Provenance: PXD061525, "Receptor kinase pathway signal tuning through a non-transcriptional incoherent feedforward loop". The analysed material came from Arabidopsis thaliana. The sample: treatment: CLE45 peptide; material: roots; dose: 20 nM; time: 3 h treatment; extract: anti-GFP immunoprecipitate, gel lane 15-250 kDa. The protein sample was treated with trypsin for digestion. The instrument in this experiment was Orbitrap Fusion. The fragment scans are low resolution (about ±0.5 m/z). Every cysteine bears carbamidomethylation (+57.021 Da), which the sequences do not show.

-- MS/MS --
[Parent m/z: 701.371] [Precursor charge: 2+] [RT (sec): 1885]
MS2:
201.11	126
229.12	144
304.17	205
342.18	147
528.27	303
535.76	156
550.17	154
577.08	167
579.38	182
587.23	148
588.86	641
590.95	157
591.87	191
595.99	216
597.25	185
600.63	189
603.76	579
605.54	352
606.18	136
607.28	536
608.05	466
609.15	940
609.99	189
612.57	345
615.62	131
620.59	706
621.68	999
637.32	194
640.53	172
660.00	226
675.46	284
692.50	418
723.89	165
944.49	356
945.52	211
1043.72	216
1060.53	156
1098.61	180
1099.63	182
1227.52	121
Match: EVIVGSVEREER
ID confidence: very high
Close rivals: none close
Mods: none; Molecular formula: C58H100N18O22; Theoretical neutral mass: 1400.7260 Da; Share of listed intensity explained: 16%; Bond coverage: 5 of 11; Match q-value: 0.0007; Neutral mass: 1400.727 Da; Residues the ladder does not order: V4-E10
Peaks accounted for: 692.50 (precursor-18^2); 304.17 (y2); 637.32 (y11^2); 1098.61 (b10); 1060.53 (y9); 587.23 (y10^2); 342.18 (b3); 229.12 (b2); 201.11 (a2); 1227.52 (b11)